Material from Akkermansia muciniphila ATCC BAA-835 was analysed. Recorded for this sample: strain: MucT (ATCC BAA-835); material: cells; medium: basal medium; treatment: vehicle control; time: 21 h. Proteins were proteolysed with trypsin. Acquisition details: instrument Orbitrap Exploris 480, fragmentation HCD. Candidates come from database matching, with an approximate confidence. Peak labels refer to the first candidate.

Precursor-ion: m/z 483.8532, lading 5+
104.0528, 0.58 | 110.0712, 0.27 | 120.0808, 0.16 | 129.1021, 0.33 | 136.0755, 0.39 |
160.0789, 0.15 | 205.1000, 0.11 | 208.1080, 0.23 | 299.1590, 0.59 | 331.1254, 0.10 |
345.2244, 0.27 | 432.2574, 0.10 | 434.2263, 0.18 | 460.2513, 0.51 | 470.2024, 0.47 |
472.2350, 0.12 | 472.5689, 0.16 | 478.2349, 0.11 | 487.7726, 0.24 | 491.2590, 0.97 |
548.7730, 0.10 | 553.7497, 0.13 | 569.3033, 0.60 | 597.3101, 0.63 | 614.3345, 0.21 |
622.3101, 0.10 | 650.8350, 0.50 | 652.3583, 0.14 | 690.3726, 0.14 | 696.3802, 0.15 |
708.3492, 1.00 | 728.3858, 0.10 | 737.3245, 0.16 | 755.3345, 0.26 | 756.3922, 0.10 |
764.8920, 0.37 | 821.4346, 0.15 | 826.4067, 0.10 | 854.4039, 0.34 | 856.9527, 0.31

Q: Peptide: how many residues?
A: 20 residues in total.

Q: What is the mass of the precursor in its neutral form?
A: Mass (neutral) 2414.230 Da, computed as (m/z − 1.00728) × 5.

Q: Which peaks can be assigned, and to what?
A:
mz,ion
432.2574,y4
487.7726,y8^2
569.3033,y9^2
650.8350,y10^2
434.2263,y10^3
708.3492,y11^2
472.5689,y11^3
764.8920,y12^2
821.4346,y13^2
856.9527,y14^2
614.3345,y15^3
690.3726,y17^3
728.3858,y18^3
205.1000,a2
331.1254,internal TND
104.0528,immonium M
136.0755,immonium Y

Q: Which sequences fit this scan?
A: MTNDIKALIDYYEREKGLSR
Certainty: firm, 99%

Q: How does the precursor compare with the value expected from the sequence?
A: The calculated m/z equals 483.8526; accordingly, the error equals +1.3 ppm.

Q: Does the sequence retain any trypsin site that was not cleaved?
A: 3, on the C-terminal side of K6, R14 and K16.

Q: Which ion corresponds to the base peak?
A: The signal at m/z 708.3492 is annotated y11^2: the last 11 residues (DYYEREKGLSR), charge 2+.

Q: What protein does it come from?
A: Transcription termination/antitermination protein NusA (nusA, B2UQQ4), residues 1 to 20.